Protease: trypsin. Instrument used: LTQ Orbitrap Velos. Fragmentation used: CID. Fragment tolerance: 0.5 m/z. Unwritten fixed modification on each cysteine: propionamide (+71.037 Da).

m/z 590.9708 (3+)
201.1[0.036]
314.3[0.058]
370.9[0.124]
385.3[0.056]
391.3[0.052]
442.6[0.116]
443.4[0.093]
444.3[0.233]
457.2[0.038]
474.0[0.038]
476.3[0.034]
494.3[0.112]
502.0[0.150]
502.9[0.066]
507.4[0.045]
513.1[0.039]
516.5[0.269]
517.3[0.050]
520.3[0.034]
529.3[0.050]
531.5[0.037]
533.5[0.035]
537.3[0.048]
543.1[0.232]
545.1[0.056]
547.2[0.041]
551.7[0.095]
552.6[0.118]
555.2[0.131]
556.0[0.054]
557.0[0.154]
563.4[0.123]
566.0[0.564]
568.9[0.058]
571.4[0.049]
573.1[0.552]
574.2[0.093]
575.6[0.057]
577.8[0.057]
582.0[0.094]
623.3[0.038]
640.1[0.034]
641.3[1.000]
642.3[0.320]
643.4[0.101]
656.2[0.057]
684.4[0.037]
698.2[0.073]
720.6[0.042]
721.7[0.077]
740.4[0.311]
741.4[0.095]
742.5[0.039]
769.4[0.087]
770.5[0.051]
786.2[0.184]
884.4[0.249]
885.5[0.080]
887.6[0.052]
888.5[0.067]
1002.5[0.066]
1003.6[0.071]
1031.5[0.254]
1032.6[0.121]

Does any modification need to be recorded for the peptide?
None.

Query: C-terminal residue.
K, lysine.

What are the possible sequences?
AEIKDVLDFVFDTMK
Chance of being right: 99%
Runners-up: none found

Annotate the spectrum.
b2 201.1, y6 2+ 370.9, b7 2+ 385.3, b8 2+ 442.6, y7 2+ 444.3, y4-H2O 476.3, y4 494.3, y8 2+ 502.0, b9 2+ 516.5, a5 529.3, b10-H2O 2+ 557.0, b10 2+ 566.0, y5-H2O 623.3, y5 641.3, y5 13C 642.3, y6 740.4, y6 13C 741.4, b7 769.4, b7 13C 770.5, y13 2+ 786.2, b8 884.4, b8 13C 885.5, y7 887.6, y8 1002.5, b9 1031.5, b9 13C 1032.6